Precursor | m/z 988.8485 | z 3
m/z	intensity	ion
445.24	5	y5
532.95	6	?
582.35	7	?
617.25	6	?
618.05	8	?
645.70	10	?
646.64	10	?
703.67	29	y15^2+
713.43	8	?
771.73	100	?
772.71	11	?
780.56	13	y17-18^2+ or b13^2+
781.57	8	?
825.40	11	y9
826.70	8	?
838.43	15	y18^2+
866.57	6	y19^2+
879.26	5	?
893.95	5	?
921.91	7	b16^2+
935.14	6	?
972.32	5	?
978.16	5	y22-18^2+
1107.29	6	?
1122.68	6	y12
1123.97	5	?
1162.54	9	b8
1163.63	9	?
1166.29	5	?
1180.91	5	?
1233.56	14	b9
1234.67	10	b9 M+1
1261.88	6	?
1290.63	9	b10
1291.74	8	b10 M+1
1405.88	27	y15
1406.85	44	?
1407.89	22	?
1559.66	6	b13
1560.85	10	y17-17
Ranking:
1) [+229.1629]-WC[+57.0215]DMVAAVAGPTAPEGPLSPALVGAAAR: 0.90
Mods: a TMT 6/10/11-plex tag on the N-terminus and carbamidomethylation on C2
Chemical formula: C128[13C]4H211N34[15N]O38S2
Calculated monoisotopic mass: 2963.5200 Da
Error: +1.2 ppm
Bonds covered: 7 of 27
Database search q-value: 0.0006
From protein: AAA ATPase midasin (PAPYR_4090, A0ABQ8UKG5)
Location: 2148-2175
Taxon: Paratrimastix pyriformis
Precursor neutral mass: 2963.524 Da

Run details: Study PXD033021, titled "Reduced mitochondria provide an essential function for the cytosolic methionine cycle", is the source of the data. In terms of species, the sample is from Paratrimastix pyriformis. Conditions of this sample: material: cells; tmt channels: differential centrifugation subcellular fractions (LOPIT). Digestion enzyme: trypsin. Spectra were recorded on Orbitrap Fusion using CID fragmentation. Fragment m/z values are accurate only to about 0.5.